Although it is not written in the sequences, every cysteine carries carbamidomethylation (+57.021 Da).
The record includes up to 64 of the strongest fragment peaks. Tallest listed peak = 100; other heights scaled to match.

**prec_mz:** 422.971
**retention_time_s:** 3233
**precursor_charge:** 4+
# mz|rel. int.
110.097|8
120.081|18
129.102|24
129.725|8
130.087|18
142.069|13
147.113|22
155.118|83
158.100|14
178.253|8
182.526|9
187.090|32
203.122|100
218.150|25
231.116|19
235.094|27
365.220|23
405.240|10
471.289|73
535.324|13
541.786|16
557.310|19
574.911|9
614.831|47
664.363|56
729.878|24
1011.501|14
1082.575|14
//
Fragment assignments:
* 147.113 = y1 +K
* 218.150 = y2 +A
* 365.220 = y3 +F
* 535.324 = y5 +GI
* 471.289 = y8^2 +HRI
* 557.310 = y10^2 +GD
* 614.831 = y11^2 +N[+0.9840]
* 664.363 = y12^2 +V
* 729.878 = y13^2 +M
* 231.116 = b2 +VM
* 129.102 = y1-H2O
* 130.087 = y1-NH3
* 203.122 = a2
* 120.081 = imm F
Putative IDs:
- VMMVN[+0.9840]GDHRIGIFAK, 0.99
PTMs: deamidation on N5
Chemical formula: C74H121N21O20S2
Calculated monoisotopic mass: 1687.8538 Da
Bonds covered: 9 of 14
Taxon: Homo sapiens
Order taken from the database: V1-M2, G6-D7, H8-I10, G11-I12

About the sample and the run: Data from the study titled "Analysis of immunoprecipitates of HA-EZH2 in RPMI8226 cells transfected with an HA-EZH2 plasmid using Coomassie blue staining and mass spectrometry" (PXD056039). Sample origin: Homo sapiens. The study seeks proteins that interact with EZH2 in the multiple myeloma cell line RPMI8226. Cells transfected with HA-tagged EZH2 were immunoprecipitated with an anti-HA antibody, the precipitate separated by SDS-PAGE, and stained bands analysed by LC-MS/MS; the two runs appear to be search results for bands containing EZH2 and AP2alpha. Protease for the digest: trypsin. Fragment spectra were generated by HCD and measured on LTQ Orbitrap.